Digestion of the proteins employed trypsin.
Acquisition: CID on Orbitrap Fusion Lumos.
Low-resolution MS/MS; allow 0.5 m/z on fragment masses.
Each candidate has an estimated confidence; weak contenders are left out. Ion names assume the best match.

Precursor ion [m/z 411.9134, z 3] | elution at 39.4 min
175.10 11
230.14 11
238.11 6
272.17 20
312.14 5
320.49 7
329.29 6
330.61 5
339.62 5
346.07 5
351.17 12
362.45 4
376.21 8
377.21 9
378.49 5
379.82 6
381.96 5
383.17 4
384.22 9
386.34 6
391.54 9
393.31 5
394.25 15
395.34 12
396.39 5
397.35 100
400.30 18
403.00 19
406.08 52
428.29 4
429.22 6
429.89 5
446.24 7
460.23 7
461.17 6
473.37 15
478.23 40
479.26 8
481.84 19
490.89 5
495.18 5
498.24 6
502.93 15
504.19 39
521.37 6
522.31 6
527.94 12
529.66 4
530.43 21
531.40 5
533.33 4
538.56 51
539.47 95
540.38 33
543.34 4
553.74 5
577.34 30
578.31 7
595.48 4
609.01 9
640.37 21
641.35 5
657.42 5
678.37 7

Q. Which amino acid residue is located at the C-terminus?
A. R, arginine.

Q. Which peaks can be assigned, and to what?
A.
- 175.10: y1 +R
- 272.17: y2 +P
- 428.29: y3 +R
- 657.42: y5 +TQ
- 329.29: y5++
- 429.22: y7++ +TV
- 377.21: b1 +[TMT6plex]-F
- 478.23: b2 +T
- 577.34: b3 +V
- 678.37: b4 +T
- 481.84: b6++ +QR
- 530.43: b7++ +P
- 640.37: y5-NH3
- 460.23: b2-H2O
- 406.08: prec-H2O+++
- 479.26: b2 M+1
- 578.31: b3 M+1
- 641.35: y5-NH3 M+1

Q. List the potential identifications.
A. [TMT6plex]-FTVTQRPR (confidence 99%)

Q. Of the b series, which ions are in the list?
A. b1, b2, b3, b4, b6 and b7.

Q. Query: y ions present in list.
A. y1, y2, y3, y5 and y7.

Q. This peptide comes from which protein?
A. Basement membrane-specific heparan sulfate proteoglycan core protein (Hspg2, E9PZ16), residues 1011 to 1018.